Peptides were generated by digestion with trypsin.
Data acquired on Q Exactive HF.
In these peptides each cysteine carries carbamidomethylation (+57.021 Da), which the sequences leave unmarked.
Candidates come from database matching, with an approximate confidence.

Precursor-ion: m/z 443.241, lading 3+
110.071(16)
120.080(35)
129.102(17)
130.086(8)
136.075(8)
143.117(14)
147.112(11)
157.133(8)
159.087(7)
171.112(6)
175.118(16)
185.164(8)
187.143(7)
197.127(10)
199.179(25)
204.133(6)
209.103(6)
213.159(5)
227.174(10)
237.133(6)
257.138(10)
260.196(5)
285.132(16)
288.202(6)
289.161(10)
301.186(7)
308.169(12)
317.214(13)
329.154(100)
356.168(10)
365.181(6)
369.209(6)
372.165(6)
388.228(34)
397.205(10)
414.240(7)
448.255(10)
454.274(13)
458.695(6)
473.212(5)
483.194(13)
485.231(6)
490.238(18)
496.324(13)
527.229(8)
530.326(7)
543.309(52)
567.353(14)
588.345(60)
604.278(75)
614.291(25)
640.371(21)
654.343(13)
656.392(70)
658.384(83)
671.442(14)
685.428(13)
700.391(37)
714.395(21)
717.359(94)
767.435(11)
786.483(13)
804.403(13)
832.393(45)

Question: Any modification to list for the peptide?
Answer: No reportable modification.

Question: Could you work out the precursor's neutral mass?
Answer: The value is 1326.701 Da, the product of (m/z − 1.00728) and 3.

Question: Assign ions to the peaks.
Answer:
110.071 → immonium H
120.080 → immonium F
129.102 → y1-H2O
130.086 → y1-NH3
147.112 → y1
257.138 → a2
260.196 → y2
285.132 → b2
372.165 → b3
483.194 → b4-H2O
485.231 → b8++
496.324 → y4
567.353 → y5
614.291 → b5
804.403 → a7
832.393 → b7

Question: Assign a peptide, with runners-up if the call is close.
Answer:
1. HFSELFAHVLK (confidence 99%)

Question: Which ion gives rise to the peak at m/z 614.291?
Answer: The signal at m/z 614.291 is annotated b5: the first 5 residues (HFSEL), charge 1+.

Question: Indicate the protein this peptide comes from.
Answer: W2 domain-containing protein (PPAR00522_LOCUS9870, A0A7S0UWL7, Polytomella parva), residues 263 to 273.

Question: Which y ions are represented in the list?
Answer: y1, y2, y4 and y5.

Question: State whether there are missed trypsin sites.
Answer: No.